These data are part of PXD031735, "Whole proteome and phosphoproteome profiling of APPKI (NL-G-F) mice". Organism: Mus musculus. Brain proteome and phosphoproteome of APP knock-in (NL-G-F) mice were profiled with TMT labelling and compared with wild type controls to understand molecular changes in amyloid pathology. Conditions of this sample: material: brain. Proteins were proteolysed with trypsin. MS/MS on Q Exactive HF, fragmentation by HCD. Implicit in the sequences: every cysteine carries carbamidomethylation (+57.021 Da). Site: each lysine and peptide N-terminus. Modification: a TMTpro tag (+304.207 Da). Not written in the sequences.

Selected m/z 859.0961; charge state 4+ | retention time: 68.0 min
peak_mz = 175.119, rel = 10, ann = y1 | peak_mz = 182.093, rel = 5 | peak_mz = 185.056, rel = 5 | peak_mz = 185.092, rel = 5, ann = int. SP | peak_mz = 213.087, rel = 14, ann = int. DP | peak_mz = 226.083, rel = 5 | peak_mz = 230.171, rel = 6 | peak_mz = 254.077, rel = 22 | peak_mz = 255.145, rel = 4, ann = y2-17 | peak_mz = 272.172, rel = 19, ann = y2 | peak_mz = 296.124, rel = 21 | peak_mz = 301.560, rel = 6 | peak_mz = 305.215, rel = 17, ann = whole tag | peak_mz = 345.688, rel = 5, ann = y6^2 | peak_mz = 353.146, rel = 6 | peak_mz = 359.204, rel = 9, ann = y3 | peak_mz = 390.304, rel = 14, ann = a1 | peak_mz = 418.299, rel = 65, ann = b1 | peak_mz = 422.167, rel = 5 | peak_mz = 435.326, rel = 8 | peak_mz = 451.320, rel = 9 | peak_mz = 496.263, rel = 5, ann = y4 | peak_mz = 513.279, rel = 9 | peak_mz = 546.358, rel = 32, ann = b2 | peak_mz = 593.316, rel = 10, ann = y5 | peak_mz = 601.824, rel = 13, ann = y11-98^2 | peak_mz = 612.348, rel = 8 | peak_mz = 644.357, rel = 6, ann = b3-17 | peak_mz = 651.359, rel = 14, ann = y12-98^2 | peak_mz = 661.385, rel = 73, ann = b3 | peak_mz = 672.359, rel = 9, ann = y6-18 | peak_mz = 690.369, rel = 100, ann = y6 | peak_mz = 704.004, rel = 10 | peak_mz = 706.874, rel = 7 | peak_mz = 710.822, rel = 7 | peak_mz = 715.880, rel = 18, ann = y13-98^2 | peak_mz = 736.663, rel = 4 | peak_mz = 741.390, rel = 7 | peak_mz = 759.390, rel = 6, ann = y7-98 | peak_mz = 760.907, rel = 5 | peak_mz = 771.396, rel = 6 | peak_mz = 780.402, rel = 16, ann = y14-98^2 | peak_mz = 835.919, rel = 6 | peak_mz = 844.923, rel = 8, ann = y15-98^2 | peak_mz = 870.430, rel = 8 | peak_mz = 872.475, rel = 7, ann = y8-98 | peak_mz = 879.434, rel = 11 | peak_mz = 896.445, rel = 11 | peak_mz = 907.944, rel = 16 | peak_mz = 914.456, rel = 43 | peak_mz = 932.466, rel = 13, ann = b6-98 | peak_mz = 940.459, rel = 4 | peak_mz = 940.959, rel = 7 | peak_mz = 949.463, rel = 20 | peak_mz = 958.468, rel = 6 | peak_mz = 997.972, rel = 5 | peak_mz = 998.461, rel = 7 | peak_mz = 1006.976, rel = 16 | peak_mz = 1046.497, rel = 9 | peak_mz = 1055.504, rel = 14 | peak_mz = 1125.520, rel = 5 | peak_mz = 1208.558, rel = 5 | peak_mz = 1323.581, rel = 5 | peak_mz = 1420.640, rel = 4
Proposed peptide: LQDSS(+79.97)DPDT(+79.97)GS(+79.97)EEEVSSRLS(+79.97)PPHSPR, about even, 55%; or LQDS(+79.97)SDPDT(+79.97)GS(+79.97)EEEVSSRLS(+79.97)PPHSPR, about even, 40%
Protein: Rho guanine nucleotide exchange factor 2 (Arhgef2, Q60875)
Position in protein: 936-961